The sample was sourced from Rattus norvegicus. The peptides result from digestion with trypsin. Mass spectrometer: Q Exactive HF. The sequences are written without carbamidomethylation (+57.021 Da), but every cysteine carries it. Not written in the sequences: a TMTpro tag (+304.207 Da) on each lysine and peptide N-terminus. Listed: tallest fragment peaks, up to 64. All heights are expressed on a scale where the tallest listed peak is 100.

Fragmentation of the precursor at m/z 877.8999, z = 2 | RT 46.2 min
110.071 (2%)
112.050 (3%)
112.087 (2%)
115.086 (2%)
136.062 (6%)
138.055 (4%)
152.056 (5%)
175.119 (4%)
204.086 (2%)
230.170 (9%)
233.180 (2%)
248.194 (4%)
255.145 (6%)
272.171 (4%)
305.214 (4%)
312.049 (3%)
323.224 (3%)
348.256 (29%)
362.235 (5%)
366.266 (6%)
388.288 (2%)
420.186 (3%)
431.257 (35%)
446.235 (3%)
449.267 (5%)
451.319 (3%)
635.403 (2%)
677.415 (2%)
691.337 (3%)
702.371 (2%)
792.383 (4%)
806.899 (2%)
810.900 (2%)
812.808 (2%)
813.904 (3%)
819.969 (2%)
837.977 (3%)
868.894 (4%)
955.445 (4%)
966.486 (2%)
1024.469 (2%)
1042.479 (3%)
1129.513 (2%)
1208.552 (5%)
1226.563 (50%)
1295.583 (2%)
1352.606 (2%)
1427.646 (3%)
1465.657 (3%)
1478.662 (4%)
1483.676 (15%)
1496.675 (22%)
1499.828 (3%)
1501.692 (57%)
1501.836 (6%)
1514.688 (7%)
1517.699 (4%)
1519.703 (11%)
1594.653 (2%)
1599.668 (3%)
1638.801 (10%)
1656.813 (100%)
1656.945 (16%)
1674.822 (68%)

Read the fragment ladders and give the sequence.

A precursor at m/z 877.8999 with charge 2+ means a neutral mass of 1753.785 Da.

y fragments, read from the C-terminus, starting with one water and one proton (19.018):
y1 175.119: +156.101 = R
y2 272.171: +97.052 = P
y4 446.235: +174.064 = perhaps S + S
y 691.337: +245.102 = a gap (could be M + N, in either order)
y 792.383: +101.046 = T
y 955.445: +163.062 = Y
y 1042.479: +87.034 = S
y 1129.513: +87.034 = S
y 1226.563: +97.050 = P
From the end of the y ladder to the whole peptide (MH+): 528.23 = an unassigned stretch

Reading, N- to C-terminus: <gap 528.23>PSSYT<gap 245.102><gap 174.064>PR (unresolved stretches are given as masses).

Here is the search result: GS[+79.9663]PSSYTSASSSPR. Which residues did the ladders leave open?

[+304.2071]-GS[+79.9663] weighs 528.227, for the gap of 528.23.
SAS weighs 245.101, for the gap of 245.102.
SS weighs 174.064, for the gap of 174.064.
The whole peptide comes to 1753.784 Da, against 1753.785 measured.

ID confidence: 99%
Identified fragments: y(1) (175.119) | y(2) (272.171) | y(4) (446.235) | y(7) (691.337) | y(8) (792.383) | y(9) (955.445) | y(10) (1042.479) | y(11) (1129.513) | y(12) (1226.563) | b(1) (362.235) | y(2)-17 (255.145) | y(10)-18 (1024.469) | y(12)-18 (1208.552) | y(13)-98 (1295.583) | b(2)-98 (431.257) | b(5)-98 (702.371) | b(7)-98 (966.486) | p-18^2 (868.894) | imm R-17 (112.087) | whole tag (305.214)